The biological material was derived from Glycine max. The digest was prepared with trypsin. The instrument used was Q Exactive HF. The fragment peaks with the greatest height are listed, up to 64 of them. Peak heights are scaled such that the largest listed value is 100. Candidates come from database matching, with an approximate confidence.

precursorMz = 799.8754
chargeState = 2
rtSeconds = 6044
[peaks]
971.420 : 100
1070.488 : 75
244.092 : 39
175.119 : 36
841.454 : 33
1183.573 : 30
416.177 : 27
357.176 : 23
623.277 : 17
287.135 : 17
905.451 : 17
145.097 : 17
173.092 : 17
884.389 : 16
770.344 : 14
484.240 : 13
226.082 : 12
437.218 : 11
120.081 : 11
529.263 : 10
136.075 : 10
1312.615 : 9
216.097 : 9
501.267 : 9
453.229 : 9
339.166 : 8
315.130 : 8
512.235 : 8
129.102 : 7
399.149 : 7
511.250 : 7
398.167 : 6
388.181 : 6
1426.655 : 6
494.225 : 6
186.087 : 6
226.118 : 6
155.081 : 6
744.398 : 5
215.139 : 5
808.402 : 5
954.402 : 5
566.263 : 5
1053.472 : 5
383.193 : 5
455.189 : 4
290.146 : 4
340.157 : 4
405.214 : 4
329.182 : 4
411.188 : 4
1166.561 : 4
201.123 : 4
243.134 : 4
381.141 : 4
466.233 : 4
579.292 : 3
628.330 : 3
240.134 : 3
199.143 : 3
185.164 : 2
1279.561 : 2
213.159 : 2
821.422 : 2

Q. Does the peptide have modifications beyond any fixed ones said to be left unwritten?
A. No.

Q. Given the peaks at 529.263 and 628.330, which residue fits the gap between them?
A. The gap is 99.067, which matches valine (V), residue mass 99.068.

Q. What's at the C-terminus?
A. R (arginine).

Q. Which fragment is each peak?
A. 120.081 = Imm-F, 145.097 = a2, 155.081 = b2-H2O, 173.092 = b2, 175.119 = y1, 185.164 = LV-CO internal, 186.087 = AN internal, 213.159 = LV internal, 215.139 = EL-CO internal, 216.097 = NE-CO internal, 226.082 = NE-H2O internal, 243.134 = EL internal, 244.092 = NE internal, 287.135 = b3, 290.146 = y2, 315.130 = ANE internal, 339.166 = NEL-H2O internal, 357.176 = NEL internal, 388.181 = a4, 398.167 = b4-H2O, 399.149 = b4-NH3, 416.177 = b4, 437.218 = y3, 501.267 = a5, 511.250 = b5-H2O, 512.235 = b5-NH3, 529.263 = b5, 623.277 = y5, 628.330 = b6, 770.344 = y6, 884.389 = y7, 954.402 = y8-NH3, 971.420 = y8, 1053.472 = y9-NH3, 1070.488 = y9, 1183.573 = y10, 1312.615 = y11, 1426.655 = y12

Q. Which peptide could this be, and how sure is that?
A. TANELVSNFGEFDR (near certain)
Likely also present: EKFPGANDFGSEVIPGATSIGM[Oxidation]R/3 at m/z 799.39, with 405.214 = b3, 579.292 = y5, 808.402 = y8, 905.451 = y9, 1279.561 = b12